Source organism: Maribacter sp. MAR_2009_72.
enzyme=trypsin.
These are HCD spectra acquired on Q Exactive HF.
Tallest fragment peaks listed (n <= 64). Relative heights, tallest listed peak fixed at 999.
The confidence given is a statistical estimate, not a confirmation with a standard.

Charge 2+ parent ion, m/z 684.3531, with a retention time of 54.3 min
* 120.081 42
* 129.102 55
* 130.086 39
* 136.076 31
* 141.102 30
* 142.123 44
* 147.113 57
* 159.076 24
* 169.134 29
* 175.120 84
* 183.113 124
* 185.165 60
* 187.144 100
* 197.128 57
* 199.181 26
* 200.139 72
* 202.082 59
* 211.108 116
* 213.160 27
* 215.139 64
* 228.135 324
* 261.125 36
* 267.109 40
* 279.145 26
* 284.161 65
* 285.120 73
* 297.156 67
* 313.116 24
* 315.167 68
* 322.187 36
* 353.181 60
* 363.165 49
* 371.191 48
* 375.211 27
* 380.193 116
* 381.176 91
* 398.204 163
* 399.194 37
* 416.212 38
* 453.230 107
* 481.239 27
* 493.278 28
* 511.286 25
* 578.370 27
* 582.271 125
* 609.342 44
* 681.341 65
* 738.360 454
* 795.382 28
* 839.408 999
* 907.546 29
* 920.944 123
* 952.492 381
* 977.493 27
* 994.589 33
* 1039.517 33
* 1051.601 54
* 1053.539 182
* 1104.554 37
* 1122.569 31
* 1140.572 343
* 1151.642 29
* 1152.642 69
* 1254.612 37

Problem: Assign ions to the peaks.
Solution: 175.120 y1, 322.187 y2, 453.230 y3, 582.271 y4, 681.341 y5, 738.360 y6, 839.408 y7, 952.492 y8, 1053.539 y9, 1140.572 y10, 1254.612 y11, 228.135 b2, 315.167 b3, 416.212 b4, 1122.569 y10-H2O, 211.108 b2-NH3, 297.156 b3-H2O, 398.204 b4-H2O, 511.286 b5-H2O, 200.139 a2, 159.076 internal TG, 187.144 internal TI-CO, 197.128 internal TI-H2O, 202.082 internal NS, 215.139 internal TI, 120.081 immonium F

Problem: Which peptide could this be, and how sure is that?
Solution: LNSTITGVEMFR
Confidence in the match: firm
Other candidates: none close

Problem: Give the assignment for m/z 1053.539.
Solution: For m/z 1053.539, the assignment is y9: the last 9 residues (TITGVEMFR), charge 1+.

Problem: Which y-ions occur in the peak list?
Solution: y1, y2, y3, y4, y5, y6, y7, y8, y9, y10 and y11.

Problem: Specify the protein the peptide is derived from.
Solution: Elongation factor Tu (tuf, A0A1H4J9K4, Maribacter dokdonensis), residues 253 to 264.